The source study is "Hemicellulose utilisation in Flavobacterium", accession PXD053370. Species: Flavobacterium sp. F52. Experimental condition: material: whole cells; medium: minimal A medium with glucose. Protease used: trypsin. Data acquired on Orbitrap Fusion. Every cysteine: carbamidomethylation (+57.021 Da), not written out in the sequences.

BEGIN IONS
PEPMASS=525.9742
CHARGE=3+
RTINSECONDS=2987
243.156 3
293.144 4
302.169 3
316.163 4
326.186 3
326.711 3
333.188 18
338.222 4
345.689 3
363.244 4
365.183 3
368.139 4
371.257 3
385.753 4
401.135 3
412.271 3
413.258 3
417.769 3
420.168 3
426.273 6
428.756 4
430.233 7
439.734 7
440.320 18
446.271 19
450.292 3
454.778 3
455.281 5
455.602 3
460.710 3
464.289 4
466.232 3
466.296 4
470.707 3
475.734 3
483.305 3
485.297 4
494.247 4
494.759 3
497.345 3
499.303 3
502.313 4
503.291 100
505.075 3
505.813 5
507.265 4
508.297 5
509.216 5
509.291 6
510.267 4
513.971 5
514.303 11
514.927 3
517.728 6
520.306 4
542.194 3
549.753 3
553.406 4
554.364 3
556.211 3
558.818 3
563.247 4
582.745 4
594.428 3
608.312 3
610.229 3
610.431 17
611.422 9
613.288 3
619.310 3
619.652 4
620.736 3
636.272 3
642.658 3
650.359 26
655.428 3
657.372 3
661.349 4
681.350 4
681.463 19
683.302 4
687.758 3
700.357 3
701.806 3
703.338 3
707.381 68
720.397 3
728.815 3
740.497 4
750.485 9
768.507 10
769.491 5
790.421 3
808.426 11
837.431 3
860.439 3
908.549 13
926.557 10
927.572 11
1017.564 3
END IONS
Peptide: KVLVIGASTGFGLASR [confident]
Chemical formula: C71H122N20O20
Mass error: -8.7 ppm
Intensity explained: 52%
Bond coverage: 10 of 15
Observed mass: 1574.901 Da
Stretches of unproven order: K1-V4, A14-R16
Fragment matches: y3 333.188 | y4 446.271 | y5 503.291 | y6 650.359 | y7 707.381 | y8 808.426 | b4 440.320 | b5 553.406 | b6 610.431 | b7 681.463 | b10 926.557 | y3-NH3 316.163 | y8-H2O 790.421 | b8-H2O 750.485 | b9-H2O²⁺ 426.273 | b10-H2O 908.549 | b10-H2O²⁺ 454.778 | p-NH3³⁺ 520.306